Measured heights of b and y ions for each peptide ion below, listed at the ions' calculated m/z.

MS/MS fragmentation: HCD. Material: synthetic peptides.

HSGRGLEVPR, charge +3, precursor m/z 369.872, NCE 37
175.119 85 y1
219.614 3 b4^2
225.098 17 b2
248.125 2 b5^2
272.172 68 y2
304.667 3 b6^2
369.188 16 b7^2
371.240 51 y3
418.722 2 b8^2
442.259 18 y8^2
485.775 100 y9^2
500.283 45 y4
608.326 2 b6
613.367 17 y5
670.388 64 y6
737.369 11 b7

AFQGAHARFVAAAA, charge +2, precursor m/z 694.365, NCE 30
161.092 15 y2
219.113 7 b2
232.129 3 y3
303.166 4 y4
347.171 7 b3
404.193 7 b4
420.217 11 b8^2
493.751 29 b9^2
521.283 3 y11^2
543.286 43 b10^2
578.804 87 b11^2
585.312 11 y12^2
612.289 7 b6
614.323 100 b12^2
649.841 53 b13^2
658.847 12 y13^2
705.404 7 y7
776.441 14 y8
913.500 23 y9
984.537 7 y10
986.495 3 b9
1041.559 32 y11
1085.564 8 b10
1156.601 7 b11
1169.617 10 y12
1227.638 8 b12

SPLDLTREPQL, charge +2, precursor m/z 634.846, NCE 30
132.102 64 y1
185.092 69 b2
260.160 6 y2
298.176 31 b3
357.213 33 y3
413.203 58 b4
456.743 9 b8^2
486.256 7 y4
505.269 9 b9^2
526.287 21 b5
542.803 9 y9^2
569.299 23 b10^2
591.330 26 y10^2
627.335 9 b6
642.357 23 y5
743.405 79 y6
783.436 18 b7
856.489 44 y7
912.479 40 b8
971.516 100 y8
1009.531 9 b9
1084.600 55 y9

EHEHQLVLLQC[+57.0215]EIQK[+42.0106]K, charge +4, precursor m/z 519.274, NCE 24
147.113 7 y1
267.109 1 b2
279.684 7 y4^2
317.218 14 y2
331.138 1 b5^2
367.201 1 b9^3
387.680 7 b6^2
409.888 13 b10^3
424.221 15 y6^2
437.214 28 b7^2
445.277 40 y3
463.231 8 b11^3
488.250 2 y7^2
493.756 100 b8^2
550.298 59 b9^2
558.361 71 y4
614.328 37 b10^2
687.404 36 y5
694.343 12 b11^2
758.864 19 b12^2
774.353 4 b6
847.434 40 y6
873.421 17 b7
986.505 21 b8
1099.589 11 b9
1227.648 2 b10

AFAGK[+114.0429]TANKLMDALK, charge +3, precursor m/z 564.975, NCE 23
147.113 3 y1
219.113 17 b2
290.150 2 b3
331.234 2 y3
446.261 1 y4
466.765 1 y8^2
502.270 2 b9^2
558.812 1 b10^2
577.301 5 y5
673.877 2 y11^2
681.845 1 b12^2
690.385 3 y6
702.387 20 y12^2
737.906 100 y13^2
761.394 2 b7
773.906 1 b14^2
811.440 4 y14^2

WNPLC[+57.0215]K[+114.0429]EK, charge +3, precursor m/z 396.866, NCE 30
147.113 23 y1
276.155 18 y2
301.130 59 b2
339.666 3 y4^2
396.208 7 y5^2
398.182 9 b3
444.734 61 y6^2
511.266 6 b4
518.293 47 y3
678.324 100 y4
791.408 35 y5
888.461 6 y6

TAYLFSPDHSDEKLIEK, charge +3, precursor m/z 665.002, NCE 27
147.113 35 y1
173.092 46 b2
276.155 15 y2
336.155 38 b3
389.239 8 y3
449.239 8 b4
549.793 4 y9^2
655.833 42 y11^2
699.349 42 y12^2
772.883 100 y13^2
802.883 4 b14^2
829.425 50 y14^2
859.425 4 b15^2
910.957 85 y15^2
946.475 4 y16^2
1098.579 4 y9
1310.659 4 y11